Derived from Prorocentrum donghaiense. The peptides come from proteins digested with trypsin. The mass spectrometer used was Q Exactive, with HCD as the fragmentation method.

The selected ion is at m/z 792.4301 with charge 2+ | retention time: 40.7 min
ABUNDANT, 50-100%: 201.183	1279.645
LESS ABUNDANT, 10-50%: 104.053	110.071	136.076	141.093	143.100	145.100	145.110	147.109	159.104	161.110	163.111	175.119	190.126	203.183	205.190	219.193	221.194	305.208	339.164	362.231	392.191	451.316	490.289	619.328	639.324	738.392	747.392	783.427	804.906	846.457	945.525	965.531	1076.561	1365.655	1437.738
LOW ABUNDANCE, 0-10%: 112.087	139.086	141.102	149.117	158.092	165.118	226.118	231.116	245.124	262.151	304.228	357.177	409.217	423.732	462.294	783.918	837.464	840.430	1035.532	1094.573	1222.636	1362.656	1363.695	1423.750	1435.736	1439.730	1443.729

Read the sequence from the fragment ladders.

A neutral mass of 1582.846 Da follows from the precursor at m/z 792.4301 with charge 2+.

y ladder from the C-terminus, baseline water + proton = 19.018:
y1 175.119: +156.101 = R
y2 262.151: +87.032 = S
y3 409.217: +147.066 = F
y5 639.324: +230.107 = perhaps E + T, or M + V (order unknown)
y6 738.392: +99.068 = V
y7 837.464: +99.072 = V
y8 965.531: +128.067 = Q
y9 1094.573: +129.042 = E
y10 1222.636: +128.063 = Q
Gap between the last y ion and the whole peptide (MH+): 361.22 = G with the terminal +304.21

b ladder, starting at 1.007 for a proton, read from the N-terminus:
b1 362.231: +361.224 = G with the terminal +304.21
b2 490.289: +128.058 = Q
b3 619.328: +129.039 = E
b4 747.392: +128.064 = Q
b5 846.457: +99.065 = V
b6 945.525: +99.068 = V
b7 1076.561: +131.036 = M

Given the precursor mass, the b ion at 1076.561 and the y ion at 409.217 break bonds that are 99.08 apart: V

Calculated mass 1582.844 Da; matched peptide (itraq8)-GQEQVVMVFSR.

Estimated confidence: 99%
Fragment ions: 104.05 [imm M], 112.09 [imm R-NH3], 158.09 [y1-NH3], 175.12 [y1], 245.12 [y2-NH3], 262.15 [y2], 339.16 [EQV-H2O internal], 357.18 [EQV internal], 362.23 [b1], 392.19 [y3-NH3], 409.22 [y3], 462.29 [a2], 490.29 [b2], 619.33 [b3], 639.32 [y5], 738.39 [y6], 747.39 [b4], 783.43 [prec-H2O^2], 783.92 [prec-NH3^2], 837.46 [y7], 846.46 [b5], 945.53 [b6], 965.53 [y8], 1076.56 [b7], 1094.57 [y9], 1222.64 [y10]